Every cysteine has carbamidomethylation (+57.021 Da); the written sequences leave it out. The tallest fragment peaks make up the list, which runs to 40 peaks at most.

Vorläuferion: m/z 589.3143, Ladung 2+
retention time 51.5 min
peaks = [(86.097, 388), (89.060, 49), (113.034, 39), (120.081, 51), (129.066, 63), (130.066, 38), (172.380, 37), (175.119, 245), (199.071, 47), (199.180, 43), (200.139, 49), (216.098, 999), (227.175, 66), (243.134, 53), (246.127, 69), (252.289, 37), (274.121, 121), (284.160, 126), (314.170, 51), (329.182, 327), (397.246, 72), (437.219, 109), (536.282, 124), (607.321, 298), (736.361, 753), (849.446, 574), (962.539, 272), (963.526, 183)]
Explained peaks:
- y1 +R, 175.119
- y3 +FD, 437.219
- y4 +V, 536.282
- y5 +A, 607.321
- y6 +E, 736.361
- y7 +L, 849.446
- y8 +L, 962.539
- b2 +TN, 216.098
- b3 +L, 329.182
- b2-17, 199.071
- int. LL-28, 199.180
- int. LL, 227.175
- int. LE, 243.134
- int. LEA, 314.170
- Imm-L/I, 86.097
- Imm-F, 120.081
Sequence: TNLLEAVFDR, 0.99
PTMs: none
Chemical formula: C52H84N14O17
Precursor error: +0.1 ppm
Bonds covered: 7 of 9
Source protein: Exosome complex component 10 homolog (NEZAVI_LOCUS5608, A0A9P0H1C3)

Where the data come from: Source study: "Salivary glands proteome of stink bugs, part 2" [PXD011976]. Sample source (organism): Nezara viridula. Sample details: material: salivary glands; sex and stage: mature female; extract: soluble protein extract, trypsin digest. The proteins underwent trypsin digestion. Instrument of acquisition: Q Exactive Plus.